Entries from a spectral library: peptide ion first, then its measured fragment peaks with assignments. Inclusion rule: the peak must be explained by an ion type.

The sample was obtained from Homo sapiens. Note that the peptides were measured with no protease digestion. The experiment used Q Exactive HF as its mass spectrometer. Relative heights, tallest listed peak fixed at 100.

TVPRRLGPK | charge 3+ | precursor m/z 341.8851
• 823.52, 100 [y7]
• 806.50, 60 [y7-17]
• 173.13, 50 [a2]
• 780.48, 36 [b7]
• 84.08, 21 [immonium K-17]
• 922.59, 19 [y8]
• 201.12, 10 [b2]
• 877.54, 8 [b8]
• 72.08, 7 [immonium V]
• 74.06, 6 [y1^2]
• 86.10, 3 [immonium L/I]
• 130.09, 3 [y1-17]
• 147.11, 3 [y1]
Confidence: 0.95

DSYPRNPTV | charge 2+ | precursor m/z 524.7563
• 683.38, 100 [y6]
• 136.08, 93 [immonium Y]
• 733.33, 21 [b6]
• 846.45, 11 [y7]
• 348.12, 10 [b3-18]
• 175.07, 9 [a2]
• 566.30, 9 [int. PRNPT]
• 203.07, 6 [b2]
• 665.37, 6 [y6-18]
• 118.09, 5 [y1]
• 931.42, 5 [b8]
• 368.20, 5 [int. PRN]
• 316.19, 4 [y3]
• 342.19, 3 [y6^2]
• 586.33, 3 [y5]
• 531.27, 3 [int. YPRN]
• 705.33, 3 [a6]
• 254.16, 2 [int. PR]
• 666.36, 1 [y6-17]
Confidence: 0.99

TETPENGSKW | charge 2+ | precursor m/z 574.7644
• 817.38, 100 [y7]
• 918.43, 56 [y8]
• 231.10, 54 [b2]
• 203.10, 34 [a2]
• 900.42, 13 [y8-18]
• 613.29, 13 [int. PENGSK]
• 591.29, 10 [y5]
• 332.14, 9 [b3]
• 720.33, 6 [y6]
• 205.10, 6 [y1]
• 333.19, 5 [y2]
• 477.25, 3 [y4]
• 227.10, 3 [int. PE]
• 565.76, 2 [parent-18^2]
• 341.15, 2 [int. PEN]
• 213.09, 2 [b2-18]
• 485.20, 2 [int. PENGS]
• 800.35, 2 [y7-17]
• 901.41, 1 [y8-17]
Confidence: 0.99

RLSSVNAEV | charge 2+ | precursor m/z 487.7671
• 657.37, 100 [b6]
• 728.40, 78 [b7]
• 72.08, 60 [immonium V]
• 102.06, 45 [immonium E]
• 700.41, 45 [a7]
• 857.45, 41 [b8]
• 543.32, 40 [b5]
• 229.12, 40 [y2-18]
• 118.09, 40 [y1]
• 201.09, 18 [int. AE]
• 444.26, 18 [b4]
• 86.10, 18 [immonium L/I]
• 84.04, 16 [immonium E-18]
• 829.45, 15 [a8]
• 515.33, 12 [a5]
• 87.06, 12 [immonium N]
• 629.37, 9 [a6]
• 183.11, 7 [int. LS-18]
• 840.42, 7 [b8-17]
• 426.25, 6 [b4-18]
• 173.09, 6 [int. AE-28]
• 201.12, 5 [int. LS]
• 272.17, 5 [b5^2]
• 186.09, 4 [int. NA]
Confidence: 0.99